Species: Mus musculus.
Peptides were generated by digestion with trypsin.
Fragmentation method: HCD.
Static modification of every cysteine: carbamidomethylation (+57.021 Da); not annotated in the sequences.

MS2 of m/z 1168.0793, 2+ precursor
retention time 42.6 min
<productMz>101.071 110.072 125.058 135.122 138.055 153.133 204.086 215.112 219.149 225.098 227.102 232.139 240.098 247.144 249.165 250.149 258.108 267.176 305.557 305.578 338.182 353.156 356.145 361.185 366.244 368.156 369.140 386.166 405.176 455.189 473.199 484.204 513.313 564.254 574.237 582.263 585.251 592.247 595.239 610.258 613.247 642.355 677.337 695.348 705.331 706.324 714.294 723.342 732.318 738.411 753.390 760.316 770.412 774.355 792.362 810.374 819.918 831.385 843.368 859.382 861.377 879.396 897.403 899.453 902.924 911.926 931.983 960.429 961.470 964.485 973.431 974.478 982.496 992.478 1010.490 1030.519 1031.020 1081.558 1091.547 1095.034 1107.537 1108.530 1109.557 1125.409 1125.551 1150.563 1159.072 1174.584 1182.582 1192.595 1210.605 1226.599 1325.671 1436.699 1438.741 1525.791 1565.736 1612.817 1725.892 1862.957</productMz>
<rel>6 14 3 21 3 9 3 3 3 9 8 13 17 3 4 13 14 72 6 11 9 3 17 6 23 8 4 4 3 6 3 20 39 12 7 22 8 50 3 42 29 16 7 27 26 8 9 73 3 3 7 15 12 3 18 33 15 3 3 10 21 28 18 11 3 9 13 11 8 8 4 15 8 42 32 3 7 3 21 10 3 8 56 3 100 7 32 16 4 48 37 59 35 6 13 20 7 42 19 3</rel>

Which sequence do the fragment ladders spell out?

Precursor neutral mass is 2334.144 Da (m/z 1168.0793, charge state 2+).

y ladder (C-terminus first), start = water + proton (19.018):
y1 153.133: +134.115 = K(+6.02)
y2 267.176: +114.043 = N
y3 366.244: +99.068 = V
y4 513.313: +147.069 = F
y5 642.355: +129.042 = E
y6 770.412: +128.057 = Q
y7 899.453: +129.041 = E
y9 1125.551: +226.098 = a gap that could be E + P
y10 1226.599: +101.048 = T
y11 1325.671: +99.072 = V
y12 1438.741: +113.070 = L/I
y13 1525.791: +87.050 = S
y14 1612.817: +87.026 = S
y15 1725.892: +113.075 = L/I
y16 1862.957: +137.065 = H
MH+ - last y ion: 472.19 = a gap that this step does not resolve

b-ion series, N-terminus onward, starting at 1.007 (a proton):
b2 258.108: +257.101 = a gap that could be A + W, or C(+57.02) + P, or E + Q
b3 386.166: +128.058 = Q
b4 473.199: +87.033 = S
b5 610.258: +137.059 = H
b6 723.342: +113.084 = L/I
b7 810.374: +87.032 = S
b8 897.403: +87.029 = S
b9 1010.490: +113.087 = L/I
b10 1109.557: +99.067 = V
b11 1210.605: +101.048 = T
b13 1436.699: +226.094 = a gap that could be E + P
b14 1565.736: +129.037 = E

These steps get as far as <gap 257.101>QSHLSSLVT<gap 226.094>EQEFVNK(+6), leaving the gaps open. L stands for leucine or isoleucine, which have the same mass.

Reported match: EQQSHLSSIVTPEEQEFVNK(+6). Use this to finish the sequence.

- EQ: calculated 257.101, observed 257.101
- PE: calculated 226.095, observed 226.094
Its calculated mass is 2334.143 Da, and the precursor gives 2334.144.

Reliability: 0.99
What each peak is: {"101.071": "immonium Q", "110.072": "immonium H", "135.122": "y1-H2O", "153.133": "y1", "219.149": "internal-FV-CO", "225.098": "internal-SH", "227.102": "internal-PE", "240.098": "b2-H2O", "247.144": "internal-FV", "249.165": "y2-H2O", "250.149": "y2-NH3", "258.108": "b2", "267.176": "y2", "338.182": "internal-SHL", "353.156": "internal-QSH", "356.145": "internal-PEE", "361.185": "internal-FVN", "366.244": "y3", "368.156": "b3-H2O", "369.140": "b3-NH3", "386.166": "b3", "405.176": "internal-QEF", "455.189": "b4-H2O", "473.199": "b4", "484.204": "internal-PEEQ", "513.313": "y4", "582.263": "a5", "592.247": "b5-H2O", "610.258": "b5", "613.247": "internal-PEEQE", "642.355": "y5", "695.348": "a6", "705.331": "b6-H2O", "706.324": "b6-H2O 13C", "723.342": "b6", "753.390": "y6-NH3", "760.316": "internal-PEEQEF", "770.412": "y6", "792.362": "b7-H2O", "810.374": "b7", "879.396": "b8-H2O", "897.403": "b8", "899.453": "y7", "902.924": "b16-H2O++", "911.926": "b16++", "931.983": "y16++", "982.496": "a9", "992.478": "b9-H2O", "1010.490": "b9", "1030.519": "y18-H2O++", "1031.020": "y18-NH3++", "1081.558": "a10", "1091.547": "b10-H2O", "1095.034": "y19-NH3++", "1107.537": "y9-H2O", "1108.530": "y9-NH3", "1109.557": "b10", "1125.551": "y9", "1159.072": "precursor-H2O++", "1192.595": "b11-H2O", "1210.605": "b11", "1226.599": "y10", "1325.671": "y11", "1436.699": "b13", "1438.741": "y12", "1525.791": "y13", "1565.736": "b14", "1612.817": "y14", "1725.892": "y15", "1862.957": "y16"}